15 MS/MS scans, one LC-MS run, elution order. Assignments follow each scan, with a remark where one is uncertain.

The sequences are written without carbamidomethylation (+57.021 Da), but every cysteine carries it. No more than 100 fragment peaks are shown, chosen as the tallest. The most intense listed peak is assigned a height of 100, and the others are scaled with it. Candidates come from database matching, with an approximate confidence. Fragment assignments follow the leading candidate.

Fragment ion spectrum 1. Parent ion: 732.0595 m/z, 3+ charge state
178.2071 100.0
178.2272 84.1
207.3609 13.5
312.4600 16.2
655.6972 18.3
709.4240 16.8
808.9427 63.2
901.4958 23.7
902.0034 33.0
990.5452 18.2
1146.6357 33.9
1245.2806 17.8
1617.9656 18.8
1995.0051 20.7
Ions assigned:
* 808.9427 = y13++
* 901.4958 = y15++
* 902.0034 = y15++ isotope
* 990.5452 = y7
* 1146.6357 = y9
Proposed peptide: GATYGKPVHHGVNQLK(gg)FAR
Probability correct: 60%
Lower-ranked matches: n/a
Measured neutral mass: 2193.157 Da

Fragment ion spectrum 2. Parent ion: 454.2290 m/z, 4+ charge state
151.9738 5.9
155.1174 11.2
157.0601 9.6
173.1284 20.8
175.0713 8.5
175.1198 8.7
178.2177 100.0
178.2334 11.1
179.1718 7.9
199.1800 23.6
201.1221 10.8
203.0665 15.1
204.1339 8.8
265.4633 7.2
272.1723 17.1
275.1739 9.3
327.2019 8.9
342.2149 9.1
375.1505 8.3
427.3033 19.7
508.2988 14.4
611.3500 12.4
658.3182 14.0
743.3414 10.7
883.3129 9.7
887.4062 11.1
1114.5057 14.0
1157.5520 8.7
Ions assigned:
* 199.1800 = a2
* 204.1339 = y2
* 275.1739 = y3
* 658.3182 = b11++
* 743.3414 = y7
* 1114.5057 = y9
Proposed peptide: LLSDATVEK(gg)DESHAGK
Probability correct: 90%
Lower-ranked matches: n/a
PTMs: a diglycine remnant of ubiquitin on K9 | Molecular formula: C75H124N22O30 | Measured neutral mass: 1812.887 Da

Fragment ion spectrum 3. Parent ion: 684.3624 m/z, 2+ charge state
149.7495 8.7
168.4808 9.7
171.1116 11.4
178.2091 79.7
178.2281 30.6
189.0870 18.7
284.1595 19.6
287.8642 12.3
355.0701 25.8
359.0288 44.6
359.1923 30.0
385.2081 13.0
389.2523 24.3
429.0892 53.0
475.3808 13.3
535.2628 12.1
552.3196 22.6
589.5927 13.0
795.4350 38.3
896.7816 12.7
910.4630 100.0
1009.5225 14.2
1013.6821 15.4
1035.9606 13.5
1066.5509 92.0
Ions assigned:
* 171.1116 = internal IG
* 189.0870 = b2
* 284.1595 = b3-H2O
* 359.1923 = b4
* 385.2081 = internal IGVD
* 389.2523 = y2
* 552.3196 = y3
* 795.4350 = y6
* 910.4630 = y7
* 1009.5225 = y8
* 1066.5509 = y9
Proposed peptide: STIGVDGSVYK(gg)K
Probability correct: 90%
Lower-ranked matches: STIGVDGSVYKK(gg), 10%
Too few site-determining ions to place the modification firmly.
PTMs: a diglycine remnant of ubiquitin on K11 | Molecular formula: C59H98N16O21 | Measured neutral mass: 1366.710 Da

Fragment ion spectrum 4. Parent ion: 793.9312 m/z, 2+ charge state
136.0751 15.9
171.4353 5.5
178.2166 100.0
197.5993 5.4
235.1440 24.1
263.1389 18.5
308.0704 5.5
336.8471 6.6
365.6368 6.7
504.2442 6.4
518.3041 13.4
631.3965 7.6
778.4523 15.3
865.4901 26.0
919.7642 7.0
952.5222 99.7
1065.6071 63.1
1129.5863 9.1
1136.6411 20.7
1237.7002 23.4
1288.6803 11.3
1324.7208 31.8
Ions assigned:
* 136.0751 = imm. Y
* 235.1440 = a2
* 263.1389 = b2
* 504.2442 = b5-H2O
* 518.3041 = y3
* 778.4523 = y5
* 865.4901 = y6
* 952.5222 = y7
* 1065.6071 = y8
* 1136.6411 = y9
* 1237.7002 = y10
* 1324.7208 = y11
Proposed peptide: VYSTALSSFLTK(gg)R
Probability correct: 99%
Lower-ranked matches: n/a
PTMs: a diglycine remnant of ubiquitin on K12 | Molecular formula: C71H115N19O22 | Measured neutral mass: 1585.848 Da

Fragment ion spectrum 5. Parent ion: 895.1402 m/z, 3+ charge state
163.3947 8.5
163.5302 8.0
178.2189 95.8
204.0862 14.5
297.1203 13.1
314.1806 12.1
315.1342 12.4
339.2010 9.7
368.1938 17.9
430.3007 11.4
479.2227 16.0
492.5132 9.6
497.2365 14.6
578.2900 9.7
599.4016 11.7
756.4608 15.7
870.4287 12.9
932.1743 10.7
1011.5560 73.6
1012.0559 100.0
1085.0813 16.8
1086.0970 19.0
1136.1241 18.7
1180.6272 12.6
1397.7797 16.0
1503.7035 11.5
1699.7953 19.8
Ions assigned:
* 297.1203 = b3-H2O
* 315.1342 = b3
* 339.2010 = internal PAIG
* 430.3007 = y4
* 497.2365 = b5-H2O
* 756.4608 = y8
* 1011.5560 = y20++
* 1012.0559 = y20++ isotope
* 1085.0813 = y21++
* 1397.7797 = y13
Proposed peptide: EQGVTFPAIGSQAAEQAK(gg)ASPALVAK
Probability correct: 60%
Lower-ranked matches: n/a
Measured neutral mass: 2682.399 Da

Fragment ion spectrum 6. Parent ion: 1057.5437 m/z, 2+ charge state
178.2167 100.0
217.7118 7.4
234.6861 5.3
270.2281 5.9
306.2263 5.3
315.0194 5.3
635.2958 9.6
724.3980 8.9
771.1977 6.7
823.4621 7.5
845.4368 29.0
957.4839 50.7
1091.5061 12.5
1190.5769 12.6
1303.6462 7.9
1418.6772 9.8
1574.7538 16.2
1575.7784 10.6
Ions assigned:
* 635.2958 = y7
* 724.3980 = internal PK(gg)GVDI
* 845.4368 = y9
* 957.4839 = y18++
* 1091.5061 = y11
* 1190.5769 = y12
* 1303.6462 = y13
* 1418.6772 = y14
* 1574.7538 = y16
Proposed peptide: ISPK(gg)GVDIVMDPLGGSDTAK
Probability correct: 90%
Lower-ranked matches: n/a
PTMs: a diglycine remnant of ubiquitin on K4 | Molecular formula: C90H152N24O32S | Measured neutral mass: 2113.073 Da

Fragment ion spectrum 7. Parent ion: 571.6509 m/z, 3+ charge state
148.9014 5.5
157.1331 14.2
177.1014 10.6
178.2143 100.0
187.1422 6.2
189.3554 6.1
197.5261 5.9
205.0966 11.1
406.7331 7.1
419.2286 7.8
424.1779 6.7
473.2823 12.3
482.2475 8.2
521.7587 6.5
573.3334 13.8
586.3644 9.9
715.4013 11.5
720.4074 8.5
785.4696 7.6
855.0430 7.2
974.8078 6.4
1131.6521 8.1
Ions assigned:
* 157.1331 = a2
* 419.2286 = b4
* 573.3334 = y4
* 720.4074 = y5
* 1131.6521 = y9
Proposed peptide: AIYAYALQVFPSK(gg)K
Probability correct: 80%
Lower-ranked matches: AIYAYALQVFPSKK(gg), 5%
Too few site-determining ions to place the modification firmly.
Measured neutral mass: 1711.931 Da

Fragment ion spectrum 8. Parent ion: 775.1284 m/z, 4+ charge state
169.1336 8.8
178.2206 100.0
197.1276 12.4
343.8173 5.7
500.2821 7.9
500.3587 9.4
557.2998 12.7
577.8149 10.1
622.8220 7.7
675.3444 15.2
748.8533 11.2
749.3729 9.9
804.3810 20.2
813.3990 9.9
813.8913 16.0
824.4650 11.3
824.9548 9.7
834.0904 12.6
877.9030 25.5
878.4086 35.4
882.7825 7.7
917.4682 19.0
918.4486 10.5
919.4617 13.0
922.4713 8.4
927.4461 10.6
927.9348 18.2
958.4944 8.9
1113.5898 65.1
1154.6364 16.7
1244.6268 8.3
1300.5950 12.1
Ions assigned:
* 169.1336 = internal PV-CO
* 197.1276 = internal PV
* 557.2998 = y8++
* 622.8220 = y9++
* 675.3444 = y4
* 748.8533 = b12++
* 804.3810 = y5
* 813.3990 = b13++
* 877.9030 = b14++
* 878.4086 = b14++ isotope
* 917.4682 = y6
* 918.4486 = b15-H2O++
* 927.4461 = b15++
* 1113.5898 = y8
* 1244.6268 = y9
* 1300.5950 = b10
Proposed peptide: EKVWAHYEEQPVEEVMPVLEEK(gg)ER
Probability correct: 90%
Lower-ranked matches: n/a
PTMs: a diglycine remnant of ubiquitin on K22 | Molecular formula: C137H209N35O45S | Measured neutral mass: 3096.484 Da

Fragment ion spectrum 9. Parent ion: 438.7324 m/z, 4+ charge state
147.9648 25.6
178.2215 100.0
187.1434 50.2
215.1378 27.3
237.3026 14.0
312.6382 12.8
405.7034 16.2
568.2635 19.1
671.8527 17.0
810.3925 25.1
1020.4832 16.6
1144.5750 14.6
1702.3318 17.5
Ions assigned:
* 187.1434 = a2
* 215.1378 = b2
* 405.7034 = y6++
* 568.2635 = y5
* 810.3925 = y6
Proposed peptide: TLISDIEAVK(gg)AGHHF
Probability correct: 60%
Lower-ranked matches: n/a
Measured neutral mass: 1750.900 Da

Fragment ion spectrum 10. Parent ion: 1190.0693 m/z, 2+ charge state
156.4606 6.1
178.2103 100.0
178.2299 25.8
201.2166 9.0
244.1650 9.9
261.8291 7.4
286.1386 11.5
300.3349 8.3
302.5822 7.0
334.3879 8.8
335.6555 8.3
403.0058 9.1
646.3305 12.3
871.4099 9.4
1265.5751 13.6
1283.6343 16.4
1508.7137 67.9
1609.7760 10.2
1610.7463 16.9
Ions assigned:
* 244.1650 = y2
* 286.1386 = b3
* 646.3305 = y4
* 871.4099 = b8
* 1508.7137 = y11
* 1609.7760 = y12
Proposed peptide: DGLLENQTPEFFQDVCK(gg)PK
Probability correct: 90%
Lower-ranked matches: n/a
PTMs: a diglycine remnant of ubiquitin on K17 | Molecular formula: C104H159N27O35S | Measured neutral mass: 2378.124 Da

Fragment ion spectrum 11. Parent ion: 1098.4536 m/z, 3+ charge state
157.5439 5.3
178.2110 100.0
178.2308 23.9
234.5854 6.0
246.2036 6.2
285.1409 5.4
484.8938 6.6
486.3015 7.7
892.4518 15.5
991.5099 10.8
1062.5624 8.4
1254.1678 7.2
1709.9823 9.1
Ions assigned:
* 892.4518 = y7
* 991.5099 = y8
* 1062.5624 = y9
Proposed peptide: AECSQCSNNESK(gg)SEMDEMAVQLDDVFR
Probability correct: 60%
Lower-ranked matches: n/a
Measured neutral mass: 3292.339 Da

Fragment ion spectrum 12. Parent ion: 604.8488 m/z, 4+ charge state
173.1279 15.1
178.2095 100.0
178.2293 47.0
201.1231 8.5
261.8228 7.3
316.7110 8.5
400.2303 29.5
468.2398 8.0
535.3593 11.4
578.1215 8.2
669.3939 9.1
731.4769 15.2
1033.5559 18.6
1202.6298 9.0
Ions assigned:
* 316.7110 = b6++
* 400.2303 = y3
* 535.3593 = b5
* 731.4769 = b7
* 1202.6298 = y9
Proposed peptide: KPPVIPVLQEIFDGK(gg)QIPQR
Probability correct: 90%
Lower-ranked matches: n/a
PTMs: a diglycine remnant of ubiquitin on K15 | Molecular formula: C111H182N30O30 | Measured neutral mass: 2415.366 Da

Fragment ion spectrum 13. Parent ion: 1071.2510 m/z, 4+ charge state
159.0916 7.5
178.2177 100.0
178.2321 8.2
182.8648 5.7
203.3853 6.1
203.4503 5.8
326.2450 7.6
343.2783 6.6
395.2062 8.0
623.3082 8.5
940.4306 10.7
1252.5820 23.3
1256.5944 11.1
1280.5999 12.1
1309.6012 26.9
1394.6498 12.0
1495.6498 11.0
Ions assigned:
* 159.0916 = imm. W
* 395.2062 = y3
* 623.3082 = y5
* 940.4306 = y7
* 1252.5820 = y10
* 1256.5944 = b10
* 1309.6012 = y11
* 1495.6498 = y12
Proposed peptide: EGTTK(gg)SEVFYPGETVVHGPGEATAVEWGPNTWMVEYGR
Probability correct: 60%
Lower-ranked matches: n/a
Measured neutral mass: 4280.975 Da

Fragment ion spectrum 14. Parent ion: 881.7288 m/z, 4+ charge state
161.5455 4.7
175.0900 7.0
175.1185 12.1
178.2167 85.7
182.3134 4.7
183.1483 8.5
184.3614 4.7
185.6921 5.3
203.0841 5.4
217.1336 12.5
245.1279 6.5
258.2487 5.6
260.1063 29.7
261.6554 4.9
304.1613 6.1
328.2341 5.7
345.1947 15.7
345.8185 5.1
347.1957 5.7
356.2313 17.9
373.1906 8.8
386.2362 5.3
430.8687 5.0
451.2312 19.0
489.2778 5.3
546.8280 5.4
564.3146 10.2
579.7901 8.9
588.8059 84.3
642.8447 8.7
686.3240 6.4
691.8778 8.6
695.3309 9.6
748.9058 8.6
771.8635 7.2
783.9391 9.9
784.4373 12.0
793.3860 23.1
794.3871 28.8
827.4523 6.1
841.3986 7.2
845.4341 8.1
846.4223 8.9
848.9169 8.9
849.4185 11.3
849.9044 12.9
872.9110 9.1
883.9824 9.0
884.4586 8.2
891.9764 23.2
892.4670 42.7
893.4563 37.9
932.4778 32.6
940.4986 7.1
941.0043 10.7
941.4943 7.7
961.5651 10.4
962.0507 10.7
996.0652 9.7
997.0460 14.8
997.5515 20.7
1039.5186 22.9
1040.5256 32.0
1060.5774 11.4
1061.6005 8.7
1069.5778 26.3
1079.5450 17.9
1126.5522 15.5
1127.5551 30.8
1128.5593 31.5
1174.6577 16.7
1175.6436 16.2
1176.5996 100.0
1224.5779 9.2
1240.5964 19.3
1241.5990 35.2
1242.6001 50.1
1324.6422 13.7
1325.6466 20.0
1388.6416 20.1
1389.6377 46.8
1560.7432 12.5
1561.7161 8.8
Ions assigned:
* 175.1185 = y1
* 245.1279 = y2-NH3
* 328.2341 = a2
* 356.2313 = b2
* 489.2778 = y4
* 579.7901 = y10-H2O++
* 588.8059 = y10++
* 793.3860 = y14-NH3++
* 827.4523 = y7-H2O
* 845.4341 = y7
* 932.4778 = y8
* 961.5651 = b17++
* 996.0652 = b18-H2O++
* 1060.5774 = b19-H2O++
* 1069.5778 = b19++
* 1079.5450 = y9
* 1174.6577 = b21++
* 1176.5996 = y10
Proposed peptide: K(gg)LPPLPSLTSQPHQVLASEPIPFSDLQQVSR
Probability correct: 90%
Lower-ranked matches: n/a
PTMs: a diglycine remnant of ubiquitin on K1 | Molecular formula: C158H255N43O48 | Measured neutral mass: 3522.886 Da

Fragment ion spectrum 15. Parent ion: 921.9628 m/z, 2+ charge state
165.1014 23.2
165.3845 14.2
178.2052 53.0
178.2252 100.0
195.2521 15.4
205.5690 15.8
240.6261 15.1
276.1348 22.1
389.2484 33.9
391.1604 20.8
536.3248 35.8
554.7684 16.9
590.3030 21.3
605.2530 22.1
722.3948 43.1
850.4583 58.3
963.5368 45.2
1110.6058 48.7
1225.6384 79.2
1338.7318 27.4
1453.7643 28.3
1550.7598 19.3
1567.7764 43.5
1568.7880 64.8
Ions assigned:
* 276.1348 = b2
* 389.2484 = y2
* 391.1604 = b3
* 536.3248 = y3
* 722.3948 = y4
* 850.4583 = y5
* 963.5368 = y6
* 1110.6058 = y7
* 1225.6384 = y8
* 1338.7318 = y9
* 1550.7598 = y11-NH3
* 1567.7764 = y11
* 1568.7880 = y11 isotope
Proposed peptide: FQDNLDFIQWFK(gg)K
Probability correct: 95%
Lower-ranked matches: n/a
PTMs: a diglycine remnant of ubiquitin on K12 | Molecular formula: C88H123N21O23 | Measured neutral mass: 1841.911 Da

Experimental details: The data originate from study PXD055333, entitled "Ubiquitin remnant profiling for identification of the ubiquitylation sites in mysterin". Sample: Homo sapiens. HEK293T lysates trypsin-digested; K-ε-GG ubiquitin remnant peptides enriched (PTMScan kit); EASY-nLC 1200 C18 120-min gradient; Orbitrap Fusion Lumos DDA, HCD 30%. Recorded for this sample: strain: HEK293T; material: cells; genotype: mysterin RZ finger mutant (H4509A) overexpression; extract: K-ε-GG ubiquitin remnant peptide enrichment. The protease here was trypsin. Mass spectrometer: Orbitrap Fusion Lumos. Fragmentation method: HCD.